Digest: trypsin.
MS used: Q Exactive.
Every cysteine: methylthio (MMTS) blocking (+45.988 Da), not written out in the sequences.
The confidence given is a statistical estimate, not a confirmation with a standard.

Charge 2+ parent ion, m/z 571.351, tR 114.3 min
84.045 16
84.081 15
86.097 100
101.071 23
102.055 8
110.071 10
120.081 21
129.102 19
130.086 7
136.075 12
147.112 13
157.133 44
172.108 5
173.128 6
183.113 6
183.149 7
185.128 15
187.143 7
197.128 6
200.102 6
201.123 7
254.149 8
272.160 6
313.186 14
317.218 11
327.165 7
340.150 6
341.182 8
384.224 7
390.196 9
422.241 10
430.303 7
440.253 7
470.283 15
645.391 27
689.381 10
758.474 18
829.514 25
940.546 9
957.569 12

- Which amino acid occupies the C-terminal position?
  It is lysine (K).

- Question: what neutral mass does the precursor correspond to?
  1140.687 Da, i.e. (m/z − 1.00728) × 2.

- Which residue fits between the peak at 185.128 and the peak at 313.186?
  The gap is 128.058, which matches glutamine (Q), residue mass 128.059.

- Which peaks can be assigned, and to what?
  y(1) +K (147.112); y(3) +GI (317.218); y(4) +L (430.303); y(6) +SQ (645.391); y(7) +L (758.474); y(8) +A (829.514); y(9) +Q (957.569); b(2) +AI (185.128); b(3) +Q (313.186); b(4) +A (384.224); y(1)-H2O (129.102); y(1)-NH3 (130.086); y(9)-NH3 (940.546); y(9)-H2O++ (470.283); a(2) (157.133); int(QA-CO) (172.108); int(LS-CO) (173.128); int(LS-H2O) (183.113); int(QA) (200.102); int(LS) (201.123); int(ALS-H2O) (254.149); int(ALS) (272.160); imm Q-NH3 (84.045); imm K-NH3 (84.081); imm L/I (86.097); imm Q (101.071)

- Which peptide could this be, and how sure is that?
  AIQALSQLGIK 99%

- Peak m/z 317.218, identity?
  Ion y(3) is the peak at m/z 317.218: the last 3 residues (GIK), charge 1+.

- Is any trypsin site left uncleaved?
  No missed cleavages.

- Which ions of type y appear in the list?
  y1, y3, y4, y6, y7, y8 and y9.

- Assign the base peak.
  mz=86.097; ion=imm L/I; description=the immonium ion of leucine or isoleucine